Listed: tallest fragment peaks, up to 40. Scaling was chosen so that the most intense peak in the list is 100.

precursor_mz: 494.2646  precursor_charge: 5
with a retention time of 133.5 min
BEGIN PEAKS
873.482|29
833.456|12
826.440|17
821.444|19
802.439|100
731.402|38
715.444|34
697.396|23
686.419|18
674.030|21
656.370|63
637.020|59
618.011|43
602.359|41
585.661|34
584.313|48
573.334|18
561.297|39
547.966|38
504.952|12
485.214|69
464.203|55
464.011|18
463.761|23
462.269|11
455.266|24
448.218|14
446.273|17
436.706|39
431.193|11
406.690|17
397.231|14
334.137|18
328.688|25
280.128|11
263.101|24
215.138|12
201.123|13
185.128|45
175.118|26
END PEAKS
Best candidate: FDAPQGPIEVRPNHH[+57.0215]ISQIVR
Match probability: 0.70
Other contenders: FDAPQGPIEVRPNH[+57.0215]HISQIVR (confidence 0.15)
Too few site-determining ions to place the modification firmly.
Precursor neutral mass: 2466.287 Da
Annotation (best match):
y1: 175.118
b2: 263.101
b3: 334.137
b4: 431.193
y7++: 455.266
y12+++: 504.952
y13+++: 547.966
y14+++: 585.661
y5: 602.359
y15+++: 618.011
y16+++: 637.020
y6: 715.444
y13++: 821.444

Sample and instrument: Conditions of this sample: organism: Synechococcus; treatment: cyanophage infection. Proteins were subjected to digestion with trypsin. For these measurements the instrument was Q Exactive and fragmentation was done by HCD.